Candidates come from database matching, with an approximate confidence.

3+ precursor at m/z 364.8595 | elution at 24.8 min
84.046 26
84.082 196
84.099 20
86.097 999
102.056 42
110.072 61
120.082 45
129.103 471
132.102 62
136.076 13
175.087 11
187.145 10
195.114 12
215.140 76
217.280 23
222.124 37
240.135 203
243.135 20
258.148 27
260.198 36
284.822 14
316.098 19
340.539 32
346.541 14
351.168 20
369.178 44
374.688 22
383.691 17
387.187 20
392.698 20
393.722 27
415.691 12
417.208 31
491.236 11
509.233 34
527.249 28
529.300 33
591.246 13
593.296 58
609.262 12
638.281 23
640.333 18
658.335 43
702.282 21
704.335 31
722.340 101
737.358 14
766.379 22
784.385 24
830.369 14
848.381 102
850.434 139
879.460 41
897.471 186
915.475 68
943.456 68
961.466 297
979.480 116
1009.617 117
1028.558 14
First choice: LEKEGM[+15.9949]EKI (0.99)
Modified residues: oxidation on M6
Calculated mass: 1091.5533 Da
Precursor error: +3.1 ppm
Explained intensity: 67%
Backbone bonds with an ion: 7 of 8
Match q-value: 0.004
Protein: S1 RNA-binding domain-containing protein 1 (SRBD1, Q8N5C6)
Protein positions: 863-871
Order not shown by the fragments: G5-M6
Peak assignments: 86.097 = immonium L/I; 961.466 = b8; 240.135 = int(EK-H2O); 84.082 = immonium K-NH3; 897.471 = b8-CH4SO; 850.434 = y7; 979.480 = y8; 722.340 = y6; 215.140 = a2; 915.475 = y8-CH4SO; 943.456 = b8-H2O; 132.102 = y1; 593.296 = y5; 369.178 = int(EKE-H2O); 102.056 = immonium E; 260.198 = y2; 529.300 = y5-CH4SO; 704.335 = b6; 417.208 = y7-NH3^2; 258.148 = int(EK); 84.046 = immonium E-H2O; 387.187 = int(EKE); 243.135 = b2; 640.333 = b6-CH4SO

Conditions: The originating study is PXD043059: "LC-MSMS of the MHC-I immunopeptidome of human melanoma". The analysed material came from Homo sapiens. Conditions of this sample: extract: MHC class I immunoprecipitated peptides. No digest: the peptides were measured without adding a protease. These spectra were measured on orbitrap.